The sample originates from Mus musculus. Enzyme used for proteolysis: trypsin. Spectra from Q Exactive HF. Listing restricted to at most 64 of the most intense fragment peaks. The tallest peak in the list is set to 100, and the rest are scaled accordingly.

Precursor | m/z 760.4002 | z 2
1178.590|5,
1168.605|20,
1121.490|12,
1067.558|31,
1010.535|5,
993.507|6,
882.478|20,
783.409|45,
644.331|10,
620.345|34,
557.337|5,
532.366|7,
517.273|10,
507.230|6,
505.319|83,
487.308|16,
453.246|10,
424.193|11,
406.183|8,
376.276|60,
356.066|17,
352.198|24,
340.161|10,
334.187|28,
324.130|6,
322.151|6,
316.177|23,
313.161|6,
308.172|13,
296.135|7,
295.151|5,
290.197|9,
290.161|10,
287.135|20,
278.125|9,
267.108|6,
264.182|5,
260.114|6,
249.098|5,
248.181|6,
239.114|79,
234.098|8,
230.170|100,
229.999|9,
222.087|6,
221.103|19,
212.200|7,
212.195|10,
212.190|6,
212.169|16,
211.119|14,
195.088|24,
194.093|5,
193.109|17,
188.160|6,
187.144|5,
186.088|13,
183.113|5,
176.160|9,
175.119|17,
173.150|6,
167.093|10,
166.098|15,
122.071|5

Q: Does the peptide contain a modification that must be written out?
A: Yes, the peptide bears a TMT 6/10/11-plex tag on K11.

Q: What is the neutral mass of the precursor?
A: The value is 1518.786 Da, the product of (m/z − 1.00728) and 2.

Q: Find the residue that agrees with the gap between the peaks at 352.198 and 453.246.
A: The step is 101.048; threonine (T) has residue mass 101.048 and matches it.

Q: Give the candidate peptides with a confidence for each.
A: {"ITHTGQVYDEK(+229.16)": "99%"}

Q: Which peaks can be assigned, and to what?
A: a(2) (187.14) | tag ion (230.17) | internal HTG-H2O (278.13) | internal TGQ (287.14) | internal HTG (296.14) | internal THT-H2O (322.15) | b(3)-H2O (334.19) | internal THT (340.16) | b(3) (352.20) | y(1) (376.28) | internal HTGQ (424.19) | b(4) (453.25) | y(2)-H2O (487.31) | y(2) (505.32) | y(3) (620.35) | y(9)-H2O++ (644.33) | y(4) (783.41) | y(5) (882.48) | y(6)-NH3 (993.51) | y(6) (1010.54) | y(7) (1067.56) | y(8) (1168.61)

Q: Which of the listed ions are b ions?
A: b3 and b4.